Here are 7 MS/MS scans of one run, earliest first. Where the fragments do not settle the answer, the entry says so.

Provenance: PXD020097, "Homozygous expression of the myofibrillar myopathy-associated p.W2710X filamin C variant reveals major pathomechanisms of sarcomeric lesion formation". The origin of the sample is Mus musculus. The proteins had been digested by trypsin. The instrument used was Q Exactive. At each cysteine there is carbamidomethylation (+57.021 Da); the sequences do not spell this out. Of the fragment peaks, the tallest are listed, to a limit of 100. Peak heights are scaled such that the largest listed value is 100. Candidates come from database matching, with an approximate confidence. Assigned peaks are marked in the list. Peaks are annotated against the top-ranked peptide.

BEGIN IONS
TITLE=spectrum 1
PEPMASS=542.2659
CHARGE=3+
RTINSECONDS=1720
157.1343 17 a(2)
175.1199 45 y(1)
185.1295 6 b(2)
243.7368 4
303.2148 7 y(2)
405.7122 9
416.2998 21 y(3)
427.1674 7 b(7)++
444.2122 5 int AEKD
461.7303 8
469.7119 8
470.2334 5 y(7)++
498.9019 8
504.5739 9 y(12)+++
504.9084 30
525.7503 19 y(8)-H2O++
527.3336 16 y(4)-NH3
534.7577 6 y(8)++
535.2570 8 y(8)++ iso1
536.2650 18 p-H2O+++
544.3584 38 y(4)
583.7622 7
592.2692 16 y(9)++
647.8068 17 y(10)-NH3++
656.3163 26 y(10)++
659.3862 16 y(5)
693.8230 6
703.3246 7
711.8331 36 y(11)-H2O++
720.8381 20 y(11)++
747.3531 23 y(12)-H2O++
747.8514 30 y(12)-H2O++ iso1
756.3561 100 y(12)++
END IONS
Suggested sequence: IAEKDEEIDQLKR + a calcium ion in place of two protons (+37.947 Da) (site open) (probable)

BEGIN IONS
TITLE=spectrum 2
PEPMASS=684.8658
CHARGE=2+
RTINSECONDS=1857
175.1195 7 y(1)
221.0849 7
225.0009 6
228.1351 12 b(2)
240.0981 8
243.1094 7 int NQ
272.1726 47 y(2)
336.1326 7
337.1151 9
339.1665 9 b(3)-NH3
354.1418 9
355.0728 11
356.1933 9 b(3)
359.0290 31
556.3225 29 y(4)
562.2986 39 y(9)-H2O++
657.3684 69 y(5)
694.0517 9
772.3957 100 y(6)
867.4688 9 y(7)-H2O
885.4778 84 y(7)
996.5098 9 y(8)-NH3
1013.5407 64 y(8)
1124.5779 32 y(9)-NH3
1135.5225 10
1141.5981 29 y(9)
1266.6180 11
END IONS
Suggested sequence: INQQLDTK(+27.99)QPR (probable)
Theoretical neutral mass: 1367.7157 Da | Precursor error: +1.0 ppm

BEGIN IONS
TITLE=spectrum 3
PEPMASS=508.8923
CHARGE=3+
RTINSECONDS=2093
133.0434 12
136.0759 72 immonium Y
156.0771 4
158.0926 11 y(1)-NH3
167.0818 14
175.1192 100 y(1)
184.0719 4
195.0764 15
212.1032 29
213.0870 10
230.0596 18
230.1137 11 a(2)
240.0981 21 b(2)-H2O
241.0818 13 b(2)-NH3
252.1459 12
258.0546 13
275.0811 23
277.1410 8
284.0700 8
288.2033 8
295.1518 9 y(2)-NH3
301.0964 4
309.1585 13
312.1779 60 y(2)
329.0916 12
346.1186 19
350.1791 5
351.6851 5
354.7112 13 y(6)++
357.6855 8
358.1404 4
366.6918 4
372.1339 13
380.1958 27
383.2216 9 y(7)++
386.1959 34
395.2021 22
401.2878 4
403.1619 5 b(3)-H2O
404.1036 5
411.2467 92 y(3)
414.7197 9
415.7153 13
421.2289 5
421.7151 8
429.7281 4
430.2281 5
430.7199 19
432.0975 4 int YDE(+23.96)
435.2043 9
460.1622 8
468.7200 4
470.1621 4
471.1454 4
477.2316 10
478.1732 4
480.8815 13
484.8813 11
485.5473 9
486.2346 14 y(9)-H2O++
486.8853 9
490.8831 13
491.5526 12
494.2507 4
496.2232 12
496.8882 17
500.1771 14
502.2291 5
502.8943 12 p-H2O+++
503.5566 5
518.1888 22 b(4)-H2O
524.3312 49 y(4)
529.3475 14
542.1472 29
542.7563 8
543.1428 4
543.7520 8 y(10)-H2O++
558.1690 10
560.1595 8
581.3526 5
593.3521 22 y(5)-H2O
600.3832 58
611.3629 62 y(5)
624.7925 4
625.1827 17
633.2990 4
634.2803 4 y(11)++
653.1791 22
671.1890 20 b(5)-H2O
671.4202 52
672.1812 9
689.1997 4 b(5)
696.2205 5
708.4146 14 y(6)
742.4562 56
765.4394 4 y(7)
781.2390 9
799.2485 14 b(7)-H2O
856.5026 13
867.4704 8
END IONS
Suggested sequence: QEYDEAGPSIVHR + an aluminium ion in place of three protons (+23.958 Da) (site open) (probable)

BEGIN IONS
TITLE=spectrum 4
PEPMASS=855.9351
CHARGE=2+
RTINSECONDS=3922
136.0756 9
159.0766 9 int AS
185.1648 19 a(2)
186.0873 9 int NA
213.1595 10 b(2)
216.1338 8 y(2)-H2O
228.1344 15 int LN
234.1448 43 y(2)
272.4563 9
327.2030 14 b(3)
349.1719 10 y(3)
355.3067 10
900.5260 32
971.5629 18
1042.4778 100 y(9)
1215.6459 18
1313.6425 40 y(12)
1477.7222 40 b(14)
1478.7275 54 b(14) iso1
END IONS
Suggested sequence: VLNASAIPEGQFIDSK with a sodium ion in place of a proton (+21.982 Da); the site is not settled (possible)

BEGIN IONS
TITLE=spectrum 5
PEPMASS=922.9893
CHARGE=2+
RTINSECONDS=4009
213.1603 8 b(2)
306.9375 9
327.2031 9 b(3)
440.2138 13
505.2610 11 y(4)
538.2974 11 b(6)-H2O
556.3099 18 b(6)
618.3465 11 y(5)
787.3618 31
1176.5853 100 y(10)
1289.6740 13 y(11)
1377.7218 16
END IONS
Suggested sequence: VLNASAIPEGQFIDSK(+27.99)K (unlikely)

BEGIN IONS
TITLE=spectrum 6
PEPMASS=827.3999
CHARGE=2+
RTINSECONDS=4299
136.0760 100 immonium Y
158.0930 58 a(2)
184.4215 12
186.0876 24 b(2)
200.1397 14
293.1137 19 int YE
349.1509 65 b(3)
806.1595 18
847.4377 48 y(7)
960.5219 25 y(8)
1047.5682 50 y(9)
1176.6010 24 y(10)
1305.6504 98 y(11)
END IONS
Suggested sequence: NAYEESLDQ(+0.98)LETLK (likely)

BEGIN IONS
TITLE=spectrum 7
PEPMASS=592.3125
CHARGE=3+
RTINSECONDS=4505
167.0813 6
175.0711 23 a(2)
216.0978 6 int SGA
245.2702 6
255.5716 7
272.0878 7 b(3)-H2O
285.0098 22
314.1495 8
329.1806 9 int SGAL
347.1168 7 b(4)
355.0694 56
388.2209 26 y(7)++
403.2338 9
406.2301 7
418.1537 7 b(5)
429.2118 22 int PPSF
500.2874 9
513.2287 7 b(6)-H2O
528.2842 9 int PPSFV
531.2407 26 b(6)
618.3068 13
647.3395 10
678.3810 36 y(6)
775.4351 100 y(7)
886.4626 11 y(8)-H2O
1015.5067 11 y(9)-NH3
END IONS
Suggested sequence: DSSGALIVQEPPSFVTK (probable)
Theoretical neutral mass: 1773.9149 Da | Precursor error: +0.4 ppm